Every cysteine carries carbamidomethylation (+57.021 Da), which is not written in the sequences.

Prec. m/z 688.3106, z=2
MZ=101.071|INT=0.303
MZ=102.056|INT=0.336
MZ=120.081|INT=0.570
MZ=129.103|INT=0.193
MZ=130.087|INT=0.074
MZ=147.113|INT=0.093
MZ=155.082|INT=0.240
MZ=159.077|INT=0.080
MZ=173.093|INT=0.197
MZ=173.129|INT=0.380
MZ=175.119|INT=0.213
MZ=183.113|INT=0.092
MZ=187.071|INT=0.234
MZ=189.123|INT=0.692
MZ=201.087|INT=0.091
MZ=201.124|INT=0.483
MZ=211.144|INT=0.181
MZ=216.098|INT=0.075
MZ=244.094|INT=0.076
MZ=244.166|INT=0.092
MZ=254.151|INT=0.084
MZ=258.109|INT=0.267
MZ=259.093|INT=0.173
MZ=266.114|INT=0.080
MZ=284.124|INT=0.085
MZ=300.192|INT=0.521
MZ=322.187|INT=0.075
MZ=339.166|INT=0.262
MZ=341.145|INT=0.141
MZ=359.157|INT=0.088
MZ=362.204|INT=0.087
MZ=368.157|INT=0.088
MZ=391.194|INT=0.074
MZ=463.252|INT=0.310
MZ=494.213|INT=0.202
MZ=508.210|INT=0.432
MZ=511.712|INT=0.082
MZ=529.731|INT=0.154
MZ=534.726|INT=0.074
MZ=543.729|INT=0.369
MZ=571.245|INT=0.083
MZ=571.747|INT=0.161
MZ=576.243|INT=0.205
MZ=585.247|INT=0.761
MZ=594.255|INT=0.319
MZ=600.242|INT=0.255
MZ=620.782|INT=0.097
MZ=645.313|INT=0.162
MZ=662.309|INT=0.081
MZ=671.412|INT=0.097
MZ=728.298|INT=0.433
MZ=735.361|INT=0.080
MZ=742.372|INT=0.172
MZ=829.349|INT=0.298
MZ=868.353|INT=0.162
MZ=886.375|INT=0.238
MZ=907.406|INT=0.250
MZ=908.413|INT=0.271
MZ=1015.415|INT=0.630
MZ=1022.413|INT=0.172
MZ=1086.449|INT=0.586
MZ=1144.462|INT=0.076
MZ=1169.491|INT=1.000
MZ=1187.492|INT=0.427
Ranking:
* FDEHAQTGEATVA | near certain, 99%
Modifications: none
Elemental formula: C58H86N16O23
Theoretical neutral mass: 1374.6052 Da
Cleavage: one end was not made by the enzyme
Explained peaks:
MZ=101.071|INT=0.303 "imm Q"
MZ=102.056|INT=0.336 "imm E"
MZ=120.081|INT=0.570 "imm F"
MZ=129.103|INT=0.193 "unknown"
MZ=130.087|INT=0.074 "unknown"
MZ=147.113|INT=0.093 "unknown"
MZ=155.082|INT=0.240 "internal AT-H2O"
MZ=159.077|INT=0.080 "internal TG"
MZ=173.093|INT=0.197 "internal AT"
MZ=173.129|INT=0.380 "internal TV-CO"
MZ=175.119|INT=0.213 "unknown"
MZ=183.113|INT=0.092 "internal TV-H2O"
MZ=187.071|INT=0.234 "internal GE"
MZ=189.123|INT=0.692 "y2"
MZ=201.087|INT=0.091 "internal EA"
MZ=201.124|INT=0.483 "internal TV"
MZ=211.144|INT=0.181 "unknown"
MZ=216.098|INT=0.075 "unknown"
MZ=244.094|INT=0.076 "unknown"
MZ=244.166|INT=0.092 "unknown"
MZ=254.151|INT=0.084 "unknown"
MZ=258.109|INT=0.267 "internal GEA"
MZ=259.093|INT=0.173 "unknown"
MZ=266.114|INT=0.080 "unknown"
MZ=284.124|INT=0.085 "unknown"
MZ=300.192|INT=0.521 "unknown"
MZ=322.187|INT=0.075 "unknown"
MZ=339.166|INT=0.262 "unknown"
MZ=341.145|INT=0.141 "unknown"
MZ=359.157|INT=0.088 "internal TGEA"
MZ=362.204|INT=0.087 "unknown"
MZ=368.157|INT=0.088 "unknown"
MZ=391.194|INT=0.074 "unknown"
MZ=463.252|INT=0.310 "unknown"
MZ=494.213|INT=0.202 "unknown"
MZ=508.210|INT=0.432 "b9(2+)"
MZ=511.712|INT=0.082 "unknown"
MZ=529.731|INT=0.154 "unknown"
MZ=534.726|INT=0.074 "b10-H2O(2+)"
MZ=543.729|INT=0.369 "b10(2+)"
MZ=571.245|INT=0.083 "unknown"
MZ=571.747|INT=0.161 "unknown"
MZ=576.243|INT=0.205 "unknown"
MZ=585.247|INT=0.761 "b11-H2O(2+)"
MZ=594.255|INT=0.319 "b11(2+)"
MZ=600.242|INT=0.255 "b5"
MZ=620.782|INT=0.097 "unknown"
MZ=645.313|INT=0.162 "unknown"
MZ=662.309|INT=0.081 "unknown"
MZ=671.412|INT=0.097 "unknown"
MZ=728.298|INT=0.433 "b6"
MZ=735.361|INT=0.080 "unknown"
MZ=742.372|INT=0.172 "unknown"
MZ=829.349|INT=0.298 "b7"
MZ=868.353|INT=0.162 "b8-H2O"
MZ=886.375|INT=0.238 "b8"
MZ=907.406|INT=0.250 "unknown"
MZ=908.413|INT=0.271 "unknown"
MZ=1015.415|INT=0.630 "b9"
MZ=1022.413|INT=0.172 "unknown"
MZ=1086.449|INT=0.586 "b10"
MZ=1144.462|INT=0.076 "unknown"
MZ=1169.491|INT=1.000 "b11-H2O"
MZ=1187.492|INT=0.427 "b11"

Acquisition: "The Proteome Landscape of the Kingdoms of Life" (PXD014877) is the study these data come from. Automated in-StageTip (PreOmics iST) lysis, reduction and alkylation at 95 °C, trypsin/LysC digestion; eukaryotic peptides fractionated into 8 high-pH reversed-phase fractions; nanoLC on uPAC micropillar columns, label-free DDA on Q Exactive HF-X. Digestion protease: trypsin. Precursors were fragmented using HCD.